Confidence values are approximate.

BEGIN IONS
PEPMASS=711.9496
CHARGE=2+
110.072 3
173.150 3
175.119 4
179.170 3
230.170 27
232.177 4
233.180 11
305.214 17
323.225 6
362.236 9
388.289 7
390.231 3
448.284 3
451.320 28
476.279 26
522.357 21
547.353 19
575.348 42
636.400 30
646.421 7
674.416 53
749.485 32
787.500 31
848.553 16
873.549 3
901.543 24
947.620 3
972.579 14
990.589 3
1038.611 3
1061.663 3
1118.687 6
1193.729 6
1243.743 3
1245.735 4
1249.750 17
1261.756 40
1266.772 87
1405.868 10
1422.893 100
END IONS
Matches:
1) (+304.21)-GNVVLNAK(+304.21) | very strong, 99%
PTMs: a TMTpro tag on the N-terminus and a TMTpro tag on K8; Calculated mass: 1421.8851 Da; Precursor mass error: -0.3 ppm; Explained intensity: 66%; Cleavages seen: 7 of 7; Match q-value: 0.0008; Protein match: Laminin subunit alpha-4 (LAMA4, A0A9F2R0Q6); Position in protein: 1288-1295; Organism: Python bivittatus; Order not fixed by the main ion series: none
What each peak is:
whole tag: 305.21
b1+: 362.24
a2+: 448.28
y1+: 451.32
b2+: 476.28
y2+: 522.36
a3+: 547.35
b3+: 575.35
y3+: 636.40
a4+: 646.42
b4+: 674.42
y4+: 749.49
b5+: 787.50
y5+: 848.55
a6+: 873.55
b6+: 901.54
y6+: 947.62
b7+: 972.58
y7+: 1061.66
precursor+: 1422.89

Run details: The sample was sourced from Python bivittatus. Sample conditions: material: heart ventricle tissue; mixed: pooled feeding timepoints (TMT multiplex). Digest: trypsin. Instrument | Q Exactive HF-X. Note that fragments of known charge are reported as if singly charged.